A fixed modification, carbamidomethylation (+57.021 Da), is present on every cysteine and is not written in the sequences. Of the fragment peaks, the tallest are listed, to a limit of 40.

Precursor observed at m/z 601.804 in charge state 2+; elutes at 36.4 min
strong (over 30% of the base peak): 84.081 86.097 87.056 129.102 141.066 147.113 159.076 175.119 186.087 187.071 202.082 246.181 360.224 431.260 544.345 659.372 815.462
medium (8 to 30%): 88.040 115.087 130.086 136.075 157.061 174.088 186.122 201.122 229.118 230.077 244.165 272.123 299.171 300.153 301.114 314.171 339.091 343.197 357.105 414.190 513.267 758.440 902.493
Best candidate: ADNSGVDLANVK
Confidence in the match: 99%
PTMs: none
Formula: C49H83N15O20
Calculated mass: 1201.5939 Da
Share of listed intensity explained: 81%
Backbone bonds with an ion: 10 of 11
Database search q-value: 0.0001
Precursor neutral mass: 1201.593 Da
Order not fixed by the main ion series: A1-D2
Interpreted peaks:
84.08 imm K-NH3
86.10 imm L/I
87.06 imm N
88.04 imm D
129.10 y1-H2O
130.09 y1-NH3
147.11 y1
159.08 a2
174.09 int(NS-CO)
186.09 int(AN)
187.07 b2
201.12 int(DL-CO)
202.08 int(NS)
229.12 int(DL)
230.08 int(DN)
246.18 y2
272.12 int(GVD)
299.17 int(LAN)
300.15 int(DLA)
301.11 b3
343.20 y3-NH3
360.22 y3
431.26 y4
544.35 y5
659.37 y6
758.44 y7
815.46 y8
902.49 y9

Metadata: The digesting enzyme was trypsin. MS instrument: Q Exactive | fragmentation: HCD.